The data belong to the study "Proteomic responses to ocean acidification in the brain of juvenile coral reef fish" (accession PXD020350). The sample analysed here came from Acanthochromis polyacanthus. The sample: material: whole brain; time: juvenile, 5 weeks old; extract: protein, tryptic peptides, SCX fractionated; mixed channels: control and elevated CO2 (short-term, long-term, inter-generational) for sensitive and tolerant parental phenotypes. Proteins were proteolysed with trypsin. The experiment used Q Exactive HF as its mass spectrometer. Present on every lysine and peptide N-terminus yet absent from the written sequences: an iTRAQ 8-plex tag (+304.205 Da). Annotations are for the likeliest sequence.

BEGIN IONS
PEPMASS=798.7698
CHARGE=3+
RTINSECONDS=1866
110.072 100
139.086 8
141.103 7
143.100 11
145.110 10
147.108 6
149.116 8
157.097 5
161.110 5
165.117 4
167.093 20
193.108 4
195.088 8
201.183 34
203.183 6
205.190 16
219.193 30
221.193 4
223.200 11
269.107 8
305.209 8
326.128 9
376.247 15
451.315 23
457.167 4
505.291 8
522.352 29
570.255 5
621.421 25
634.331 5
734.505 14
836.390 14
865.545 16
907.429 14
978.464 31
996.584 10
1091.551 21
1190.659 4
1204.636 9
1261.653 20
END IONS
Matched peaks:
451.315  y1 +K
522.352  y2 +A
621.421  y3 +V
734.505  y4 +I
865.545  y5 +M
996.584  y6 +M
1190.659  y8 +GH
376.247  b1 +A
505.291  b2 +E
634.331  b3 +E
836.390  b5 +SD
907.429  b6 +A
978.464  b7 +A
1091.551  b8 +L
1204.636  b9 +L
1261.653  b10 +G
167.093  internal-GH-CO
195.088  internal-GH
269.107  internal-HM
326.128  internal-GHM
457.167  internal-GHMM
110.072  imm H
305.209  tag ion
Potential peptides: {"AEESDAALLGHMMIVAK": "99%"}
Chemical formula: C90[13C]14H176N26[15N]2O31S2; Precursor mass error: -1.4 ppm; Intensity explained: 71%; Backbone bonds with an ion: 15 of 16; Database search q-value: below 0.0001; From protein: Histidine triad nucleotide binding protein 1 (A0A3Q1FDM3); Residues: 89-105; Taxon: Acanthochromis polyacanthus; Neutral mass: 2393.288 Da